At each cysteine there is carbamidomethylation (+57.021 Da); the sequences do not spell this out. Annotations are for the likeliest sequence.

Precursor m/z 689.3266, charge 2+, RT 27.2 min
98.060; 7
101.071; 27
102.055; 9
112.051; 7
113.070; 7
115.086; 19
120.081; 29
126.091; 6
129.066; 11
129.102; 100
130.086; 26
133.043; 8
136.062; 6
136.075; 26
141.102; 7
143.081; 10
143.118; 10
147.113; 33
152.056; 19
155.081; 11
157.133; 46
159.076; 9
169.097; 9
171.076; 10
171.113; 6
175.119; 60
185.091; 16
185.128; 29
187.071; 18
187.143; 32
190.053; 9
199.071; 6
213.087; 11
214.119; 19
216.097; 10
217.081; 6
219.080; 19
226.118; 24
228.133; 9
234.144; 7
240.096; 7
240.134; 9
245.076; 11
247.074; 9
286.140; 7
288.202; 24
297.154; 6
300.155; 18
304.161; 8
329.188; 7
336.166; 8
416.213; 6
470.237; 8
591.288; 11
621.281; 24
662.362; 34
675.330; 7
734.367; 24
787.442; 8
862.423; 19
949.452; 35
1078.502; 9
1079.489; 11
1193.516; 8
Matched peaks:
175.119: y1 +R
304.161: y2 +E
621.281: y5 +STE
734.367: y6 +L
862.423: y7 +Q
949.452: y8 +S
1078.502: y9 +E
1193.516: y10 +D
185.128: b2 +LA
300.155: b3 +D
157.133: a2
416.213: internal-SQLS
101.071: imm(Q)
102.055: imm(E)
First choice: LADESQLSTEER (99%)
Modifications: none; Monoisotopic mass: 1376.6420 Da; Precursor mass error: -2.4 ppm; Bonds covered: 8 of 11; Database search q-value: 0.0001; Neutral mass: 1376.639 Da; Stretches of unproven order: L1-A2, S8-E10

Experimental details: The analysed material came from Phaeocystis antarctica. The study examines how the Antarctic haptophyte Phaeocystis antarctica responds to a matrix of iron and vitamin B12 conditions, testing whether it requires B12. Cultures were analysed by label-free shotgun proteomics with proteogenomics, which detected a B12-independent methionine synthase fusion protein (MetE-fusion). The protease here was trypsin. Data acquired on Q Exactive.